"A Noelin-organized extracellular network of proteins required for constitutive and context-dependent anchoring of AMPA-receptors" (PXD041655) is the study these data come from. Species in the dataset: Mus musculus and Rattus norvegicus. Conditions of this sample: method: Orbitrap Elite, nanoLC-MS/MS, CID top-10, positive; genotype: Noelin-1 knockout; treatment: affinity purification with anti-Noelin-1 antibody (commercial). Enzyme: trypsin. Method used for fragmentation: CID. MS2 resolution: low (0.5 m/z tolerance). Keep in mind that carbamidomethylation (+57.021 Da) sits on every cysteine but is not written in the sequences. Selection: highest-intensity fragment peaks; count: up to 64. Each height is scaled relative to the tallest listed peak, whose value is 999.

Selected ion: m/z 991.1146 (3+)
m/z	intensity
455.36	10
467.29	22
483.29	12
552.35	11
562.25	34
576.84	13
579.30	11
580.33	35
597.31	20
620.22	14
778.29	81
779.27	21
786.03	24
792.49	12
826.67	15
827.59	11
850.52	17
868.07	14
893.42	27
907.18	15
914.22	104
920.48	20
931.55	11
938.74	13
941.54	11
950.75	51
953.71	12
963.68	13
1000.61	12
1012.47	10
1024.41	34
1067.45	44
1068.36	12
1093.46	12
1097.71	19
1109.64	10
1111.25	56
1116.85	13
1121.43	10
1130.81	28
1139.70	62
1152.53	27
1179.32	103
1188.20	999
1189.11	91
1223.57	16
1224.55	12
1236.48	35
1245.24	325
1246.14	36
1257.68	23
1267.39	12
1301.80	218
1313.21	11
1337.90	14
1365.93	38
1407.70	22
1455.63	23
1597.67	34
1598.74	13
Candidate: LGAGALNPGSYASLEDTSDKMDGTASDDGR
Estimated confidence: 0.99
Other contenders: none found
Mods: none
Mass error: +2.4 ppm
Intensity explained: 70%
Cleavages seen: 14 of 29
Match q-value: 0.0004
Protein's organism: Mus musculus
Measured neutral mass: 2970.322 Da
Ions assigned: 1188.20 (y23^2); 1245.24 (y24^2); 1301.80 (y25^2); 1179.32 (y23-18^2); 778.29 (y8); 1139.70 (y22^2); 1111.25 (y21^2); 950.75 (y18^2); 1067.45 (y20^2); 1365.93 (y27^2); 1024.41 (y10); 893.42 (y9); 1152.53 (y11); 786.03 (y15^2); 1455.63 (y14); 779.27 (y8+i)